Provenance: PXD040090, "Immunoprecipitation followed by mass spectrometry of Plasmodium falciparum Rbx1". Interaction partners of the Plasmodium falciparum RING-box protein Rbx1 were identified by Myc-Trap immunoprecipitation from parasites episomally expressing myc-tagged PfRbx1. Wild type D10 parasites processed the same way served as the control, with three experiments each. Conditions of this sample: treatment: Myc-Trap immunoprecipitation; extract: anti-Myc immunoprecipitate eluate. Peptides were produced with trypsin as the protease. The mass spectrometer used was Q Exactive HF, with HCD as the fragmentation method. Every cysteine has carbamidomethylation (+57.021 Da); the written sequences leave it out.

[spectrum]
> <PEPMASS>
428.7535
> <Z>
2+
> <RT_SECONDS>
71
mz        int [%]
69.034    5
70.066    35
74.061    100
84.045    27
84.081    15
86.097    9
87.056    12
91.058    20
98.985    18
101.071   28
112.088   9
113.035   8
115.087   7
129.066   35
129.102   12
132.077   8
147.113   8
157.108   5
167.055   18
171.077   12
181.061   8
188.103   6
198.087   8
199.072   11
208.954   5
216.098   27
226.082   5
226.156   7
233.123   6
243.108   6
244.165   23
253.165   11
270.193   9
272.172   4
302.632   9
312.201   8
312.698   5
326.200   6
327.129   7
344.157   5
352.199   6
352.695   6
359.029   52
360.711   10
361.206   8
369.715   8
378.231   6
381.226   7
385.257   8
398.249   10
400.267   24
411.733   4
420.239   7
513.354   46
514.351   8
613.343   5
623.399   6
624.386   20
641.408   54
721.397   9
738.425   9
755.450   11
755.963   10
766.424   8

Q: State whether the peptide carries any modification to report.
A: No, none.

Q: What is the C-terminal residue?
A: That is lysine (K).

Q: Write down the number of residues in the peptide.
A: A total of 7 residues.

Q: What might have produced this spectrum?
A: TNQLRPK
Match confidence: 0.99

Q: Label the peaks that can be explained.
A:
74.06	a1
641.41	y5
513.35	y4
70.07	imm. P
101.07	imm. Q
84.05	imm. Q-17
216.10	b2
400.27	y3
244.17	y2
624.39	y5-17
84.08	imm. K-17
87.06	imm. N
129.10	y1-18
755.45	y6
199.07	b2-17
398.25	internal-QLR
270.19	internal-LR
112.09	imm. R-17
738.43	y6-17
86.10	imm. L/I
369.72	y6-17^2+
147.11	y1
198.09	b2-18
226.16	y2-18
420.24	p-17^2+
327.13	b3-17
188.10	a2
378.23	y6^2+
243.11	internal-NQ
613.34	b5
344.16	b3
312.70	y5-17^2+